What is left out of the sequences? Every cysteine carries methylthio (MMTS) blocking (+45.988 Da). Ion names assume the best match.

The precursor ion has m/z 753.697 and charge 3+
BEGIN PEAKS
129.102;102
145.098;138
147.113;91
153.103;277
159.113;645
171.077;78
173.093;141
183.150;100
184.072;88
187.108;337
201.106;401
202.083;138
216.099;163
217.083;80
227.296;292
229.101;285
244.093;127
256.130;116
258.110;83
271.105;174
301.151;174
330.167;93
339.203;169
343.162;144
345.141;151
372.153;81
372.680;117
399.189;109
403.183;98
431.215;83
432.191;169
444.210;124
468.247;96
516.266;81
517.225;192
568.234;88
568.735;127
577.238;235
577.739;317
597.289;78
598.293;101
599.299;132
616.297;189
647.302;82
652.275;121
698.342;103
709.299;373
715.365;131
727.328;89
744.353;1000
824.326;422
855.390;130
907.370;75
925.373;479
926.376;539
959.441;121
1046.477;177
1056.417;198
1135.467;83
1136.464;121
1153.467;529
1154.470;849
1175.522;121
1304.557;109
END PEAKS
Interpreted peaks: 147.113 y1 | 647.302 y5 | 744.353 y6 | 372.680 y6^2 | 959.441 y8 | 1046.477 y9 | 1175.522 y10 | 1304.557 y11 | 187.108 b2 | 403.183 b4 | 516.266 b5 | 129.102 y1-H2O | 727.328 y6-NH3 | 855.390 y7-NH3 | 599.299 b6-H2O | 159.113 a2 | 330.167 internal TDL | 339.203 internal PLQ | 372.153 internal NEQ | 431.215 internal TDLT | 468.247 internal PLQE | 597.289 internal PLQEE
Call: SVTDLTPLQEESSQPNEQEK (strong, 90%)
Elemental formula: C93H151N25O40; Explained intensity: 31%; Cleavages seen: 10 of 19; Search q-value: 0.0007; Residues whose order the peaks leave open: S1-V2, T3-D4, T6-Q9, S13-Q14, N16-E19

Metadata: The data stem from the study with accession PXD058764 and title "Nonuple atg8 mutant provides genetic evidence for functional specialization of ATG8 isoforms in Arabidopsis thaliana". Taxonomy: Arabidopsis thaliana. Experimental condition: strain: Col-0; material: seedlings, 7-day-old; extract: streptavidin pull-down of biotinylated proteins, on-bead trypsin digest. Proteins were cut into peptides with trypsin. Peptides were fragmented with HCD and the spectra were recorded on Orbitrap Exploris 480.